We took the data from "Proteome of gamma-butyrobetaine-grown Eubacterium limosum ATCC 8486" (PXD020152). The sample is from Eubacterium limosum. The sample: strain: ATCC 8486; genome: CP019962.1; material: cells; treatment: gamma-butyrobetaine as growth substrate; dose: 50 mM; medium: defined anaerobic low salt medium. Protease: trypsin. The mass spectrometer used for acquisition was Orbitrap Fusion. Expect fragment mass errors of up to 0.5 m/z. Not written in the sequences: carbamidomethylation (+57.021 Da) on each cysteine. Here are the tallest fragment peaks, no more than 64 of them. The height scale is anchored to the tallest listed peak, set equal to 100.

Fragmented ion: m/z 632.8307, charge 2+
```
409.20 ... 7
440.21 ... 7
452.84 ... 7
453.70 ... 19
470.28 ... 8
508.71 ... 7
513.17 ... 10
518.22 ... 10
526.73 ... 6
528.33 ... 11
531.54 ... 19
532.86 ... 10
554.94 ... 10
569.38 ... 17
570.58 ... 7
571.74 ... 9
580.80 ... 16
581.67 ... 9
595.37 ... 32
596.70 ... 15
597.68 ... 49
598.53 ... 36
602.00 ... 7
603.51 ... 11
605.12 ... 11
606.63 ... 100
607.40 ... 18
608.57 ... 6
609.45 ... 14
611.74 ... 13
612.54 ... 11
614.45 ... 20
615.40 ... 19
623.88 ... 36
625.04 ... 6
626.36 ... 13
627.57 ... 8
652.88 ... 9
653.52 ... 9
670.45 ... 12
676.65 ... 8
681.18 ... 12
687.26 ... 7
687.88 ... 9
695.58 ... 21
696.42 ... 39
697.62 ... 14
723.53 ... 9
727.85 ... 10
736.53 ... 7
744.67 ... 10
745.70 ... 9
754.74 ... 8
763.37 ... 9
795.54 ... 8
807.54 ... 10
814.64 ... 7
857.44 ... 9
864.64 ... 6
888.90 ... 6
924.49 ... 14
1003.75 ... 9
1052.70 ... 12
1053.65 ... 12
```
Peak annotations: 409.20 is y3, 595.37 is y5, 696.42 is y6, 795.54 is y7, 1052.70 is y9, 526.73 is y9^2, 470.28 is b4, 569.38 is b5, 670.45 is b6, 623.88 is prec-18^2
Best match: VLEQVTGEFSR, 99%
Modified residues: none
Formula: C55H89N15O19
Calculated mass: 1263.6459 Da
Intensity explained: 20%
Bonds covered: 5 of 10
Protein match: Elp3/MiaA/NifB-like radical SAM core domain-containing protein (B2M23_02405, A0AAC9W1X2)
Protein positions: 54-64
Measured neutral mass: 1263.647 Da
Residues whose order the peaks leave open: V1-L2, E3-Q4, G7-E8, F9-R11